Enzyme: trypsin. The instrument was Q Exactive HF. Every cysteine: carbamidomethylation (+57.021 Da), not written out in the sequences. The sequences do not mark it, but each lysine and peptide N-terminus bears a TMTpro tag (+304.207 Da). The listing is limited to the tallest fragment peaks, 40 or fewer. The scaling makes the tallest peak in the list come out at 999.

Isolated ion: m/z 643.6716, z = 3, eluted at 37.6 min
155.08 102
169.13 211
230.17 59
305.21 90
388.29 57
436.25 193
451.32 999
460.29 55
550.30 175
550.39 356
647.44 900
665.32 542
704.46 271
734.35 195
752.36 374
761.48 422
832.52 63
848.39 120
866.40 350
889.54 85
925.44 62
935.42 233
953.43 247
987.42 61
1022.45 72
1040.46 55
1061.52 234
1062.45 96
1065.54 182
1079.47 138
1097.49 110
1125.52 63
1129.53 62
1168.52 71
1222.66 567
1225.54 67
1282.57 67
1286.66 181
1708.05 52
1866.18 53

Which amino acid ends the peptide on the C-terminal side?
Lysine [K].

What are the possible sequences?
MNDSNSSGAGGPVK, probability 0.99

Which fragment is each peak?
  451.32 y1
  550.39 y2
  647.44 y3
  704.46 y4
  761.48 y5
  832.52 y6
  889.54 y7
  436.25 b1
  550.30 b2
  665.32 b3
  752.36 b4
  866.40 b5
  953.43 b6
  1040.46 b7
  1097.49 b8
  1168.52 b9
  1225.54 b10
  1282.57 b11
  734.35 b4-18
  848.39 b5-18
  935.42 b6-18
  1022.45 b7-18
  1079.47 b8-18
  925.44 a6
  155.08 int. GP
  305.21 tag ion

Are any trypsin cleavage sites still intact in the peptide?
No.

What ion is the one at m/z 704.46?
m/z 704.46 is identified as y4, representing the last 4 residues (GPVK), charge 1+.

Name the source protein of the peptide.
Ras-related protein Rab-8B (Rab8b, P70550), residues 177 to 190.